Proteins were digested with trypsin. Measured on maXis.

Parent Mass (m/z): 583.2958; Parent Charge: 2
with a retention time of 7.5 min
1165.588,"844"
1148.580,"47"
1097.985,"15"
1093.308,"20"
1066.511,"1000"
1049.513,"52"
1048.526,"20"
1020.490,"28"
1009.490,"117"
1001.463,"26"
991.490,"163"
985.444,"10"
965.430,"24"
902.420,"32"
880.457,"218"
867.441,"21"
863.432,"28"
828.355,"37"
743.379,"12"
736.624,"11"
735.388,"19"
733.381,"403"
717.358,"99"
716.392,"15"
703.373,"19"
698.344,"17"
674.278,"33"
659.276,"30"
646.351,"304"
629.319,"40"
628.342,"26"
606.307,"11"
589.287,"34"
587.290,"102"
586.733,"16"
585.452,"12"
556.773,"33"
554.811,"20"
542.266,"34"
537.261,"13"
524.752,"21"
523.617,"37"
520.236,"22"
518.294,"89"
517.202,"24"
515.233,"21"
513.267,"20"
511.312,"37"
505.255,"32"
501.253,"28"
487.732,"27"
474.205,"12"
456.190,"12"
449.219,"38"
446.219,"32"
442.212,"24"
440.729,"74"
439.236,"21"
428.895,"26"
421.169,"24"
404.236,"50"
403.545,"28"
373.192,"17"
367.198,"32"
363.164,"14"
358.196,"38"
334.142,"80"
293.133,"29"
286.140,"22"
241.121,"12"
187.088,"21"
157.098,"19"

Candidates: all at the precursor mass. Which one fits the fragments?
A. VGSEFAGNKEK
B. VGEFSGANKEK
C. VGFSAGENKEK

Answer: B, VGEFSGANKEK.

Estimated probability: 99%
Assignments: 157.098 (b2) | 286.140 (b3) | 334.142 (int. GEF) | 358.196 (y7-H2O 2+) | 363.164 (int. FSGA) | 367.198 (y7 2+) | 421.169 (int. GEFS) | 440.729 (y8 2+) | 505.255 (y9 2+) | 518.294 (y4) | 520.236 (b5) | 524.752 (y10-H2O 2+) | 628.342 (y6-H2O) | 629.319 (y6-NH3) | 646.351 (y6) | 733.381 (y7) | 863.432 (y8-NH3) | 880.457 (y8) | 991.490 (y9-H2O) | 1001.463 (b10-H2O) | 1009.490 (y9) | 1048.526 (y10-H2O) | 1066.511 (y10) | 1165.588 (p)